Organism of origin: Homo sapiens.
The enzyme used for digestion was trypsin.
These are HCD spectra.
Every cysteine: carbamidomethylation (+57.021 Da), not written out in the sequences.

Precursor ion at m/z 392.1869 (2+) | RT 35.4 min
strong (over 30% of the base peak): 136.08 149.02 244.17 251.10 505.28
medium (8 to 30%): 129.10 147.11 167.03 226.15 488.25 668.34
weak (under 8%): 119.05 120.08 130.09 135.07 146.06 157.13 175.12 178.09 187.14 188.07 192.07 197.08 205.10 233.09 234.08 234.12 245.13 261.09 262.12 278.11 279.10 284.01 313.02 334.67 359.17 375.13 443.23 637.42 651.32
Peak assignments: 147.11 = y1+ +K; 244.17 = y2+ +P; 505.28 = y4+ +NF; 668.34 = y5+ +Y; 334.67 = y5++; 279.10 = b2+ +N[Deamidated]Y; 129.10 = y1-H2O+; 130.09 = y1-NH3+; 226.15 = y2-H2O+; 488.25 = y4-NH3+; 651.32 = y5-NH3+; 261.09 = b2-H2O+; 375.13 = b3-H2O+; 251.10 = a2+; 234.12 = int. NF-CO; 245.13 = int. FP; 262.12 = int. NF; 278.11 = int. YN; 359.17 = int. NFP; 120.08 = F immonium; 136.08 = Y immonium
Ranking:
  N[Deamidated]YNFPK (0.95)
Modifications: deamidation on N1; Calculated monoisotopic mass: 782.3599 Da; Matched intensity: 68%; Source protein: Cyclin-dependent kinase 17 (CDK17, Q00537); Species: Homo sapiens; Precursor neutral mass: 782.359 Da